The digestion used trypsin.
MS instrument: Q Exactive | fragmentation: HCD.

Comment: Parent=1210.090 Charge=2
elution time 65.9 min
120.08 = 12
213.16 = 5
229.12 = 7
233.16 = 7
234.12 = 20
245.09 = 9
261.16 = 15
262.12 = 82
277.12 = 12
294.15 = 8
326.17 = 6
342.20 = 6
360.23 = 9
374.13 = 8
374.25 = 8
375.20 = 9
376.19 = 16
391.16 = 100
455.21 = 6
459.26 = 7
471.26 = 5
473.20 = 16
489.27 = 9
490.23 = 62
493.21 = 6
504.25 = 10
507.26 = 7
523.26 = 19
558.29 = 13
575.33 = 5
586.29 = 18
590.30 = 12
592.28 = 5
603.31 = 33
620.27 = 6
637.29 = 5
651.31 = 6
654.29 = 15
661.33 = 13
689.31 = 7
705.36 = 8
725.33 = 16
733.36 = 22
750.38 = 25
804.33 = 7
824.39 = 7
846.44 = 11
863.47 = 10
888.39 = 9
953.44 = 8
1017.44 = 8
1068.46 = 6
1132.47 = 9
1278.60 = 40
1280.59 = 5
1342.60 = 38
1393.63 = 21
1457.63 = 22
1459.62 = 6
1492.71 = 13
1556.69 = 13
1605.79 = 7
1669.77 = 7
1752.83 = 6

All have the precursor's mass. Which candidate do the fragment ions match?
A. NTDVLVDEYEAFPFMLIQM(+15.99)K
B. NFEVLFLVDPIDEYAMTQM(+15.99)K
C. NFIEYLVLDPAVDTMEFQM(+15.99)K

Selected: B, NFEVLFLVDPIDEYAMTQM(+15.99)K. The matched b and y ions number 1 for A, 17 for B and 5 for C.

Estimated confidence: 98%
Peak identities:
m/z 120.08: imm F
m/z 213.16: int. VL
m/z 229.12: int. EV
m/z 233.16: int. LF-CO
m/z 234.12: a2
m/z 245.09: b2-NH3
m/z 261.16: int. LF
m/z 262.12: b2
m/z 277.12: y2-NH3
m/z 294.15: y2
m/z 326.17: int. DPI
m/z 342.20: int. EVL
m/z 360.23: int. VLF
m/z 374.13: b3-NH3
m/z 374.25: int. LFL
m/z 376.19: int. FEV
m/z 391.16: b3
m/z 455.21: int. PIDE
m/z 473.20: b4-NH3
m/z 489.27: int. FEVL
m/z 490.23: b4
m/z 523.26: y4
m/z 586.29: b5-NH3
m/z 590.30: y5-CH4SO
m/z 603.31: b5
m/z 654.29: y5
m/z 661.33: y6-CH4SO
m/z 725.33: y6
m/z 733.36: b6-NH3
m/z 750.38: b6
m/z 824.39: y7-CH4SO
m/z 846.44: b7-NH3
m/z 863.47: b7
m/z 888.39: y7
m/z 953.44: y8-CH4SO
m/z 1017.44: y8
m/z 1068.46: y9-CH4SO
m/z 1132.47: y9
m/z 1278.60: y11-CH4SO
m/z 1342.60: y11
m/z 1393.63: y12-CH4SO
m/z 1457.63: y12
m/z 1492.71: y13-CH4SO
m/z 1556.69: y13
m/z 1605.79: y14-CH4SO
m/z 1669.77: y14